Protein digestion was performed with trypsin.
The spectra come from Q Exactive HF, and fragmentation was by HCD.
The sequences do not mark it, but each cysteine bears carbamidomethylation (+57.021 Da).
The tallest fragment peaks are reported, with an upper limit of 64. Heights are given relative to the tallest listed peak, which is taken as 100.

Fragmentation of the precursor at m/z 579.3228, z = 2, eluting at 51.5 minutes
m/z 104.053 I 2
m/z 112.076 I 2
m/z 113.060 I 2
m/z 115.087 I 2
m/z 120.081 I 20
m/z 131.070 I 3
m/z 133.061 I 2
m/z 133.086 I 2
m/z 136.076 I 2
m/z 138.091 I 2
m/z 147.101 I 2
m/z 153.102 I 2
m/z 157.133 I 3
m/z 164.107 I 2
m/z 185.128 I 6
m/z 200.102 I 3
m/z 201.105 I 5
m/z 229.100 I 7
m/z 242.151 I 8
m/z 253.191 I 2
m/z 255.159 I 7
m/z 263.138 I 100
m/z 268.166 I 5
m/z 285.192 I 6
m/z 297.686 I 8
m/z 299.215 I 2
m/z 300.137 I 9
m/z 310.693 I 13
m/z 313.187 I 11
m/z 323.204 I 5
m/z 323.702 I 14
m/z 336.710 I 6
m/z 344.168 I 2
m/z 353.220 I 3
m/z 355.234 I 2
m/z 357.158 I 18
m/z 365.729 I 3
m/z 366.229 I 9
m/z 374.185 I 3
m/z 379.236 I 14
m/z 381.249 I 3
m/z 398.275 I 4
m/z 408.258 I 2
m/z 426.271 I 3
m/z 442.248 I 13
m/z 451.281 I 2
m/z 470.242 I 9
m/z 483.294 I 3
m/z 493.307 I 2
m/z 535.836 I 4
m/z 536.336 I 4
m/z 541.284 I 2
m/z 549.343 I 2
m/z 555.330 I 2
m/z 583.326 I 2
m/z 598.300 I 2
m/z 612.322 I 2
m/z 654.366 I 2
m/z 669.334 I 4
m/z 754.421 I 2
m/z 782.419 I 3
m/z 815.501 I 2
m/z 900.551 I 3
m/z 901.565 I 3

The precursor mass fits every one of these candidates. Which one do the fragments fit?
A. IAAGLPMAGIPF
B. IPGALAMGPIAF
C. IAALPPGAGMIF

Choice A, IAAGLPMAGIPF.

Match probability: 99%
Labelled peaks:
ion	m/z
y2	263.138
b2	185.128
b4	313.187
b5	426.271
b7	654.366
b9	782.419
b5-18	408.258
a2	157.133
a4	285.192
a5	398.275
a9	754.421
AAG internal	200.102
AGL internal	242.151
GLP internal	268.166
PMA internal	300.137
PMAG internal	357.158
PMAGI internal	470.242
immonium M	104.053
immonium F	120.081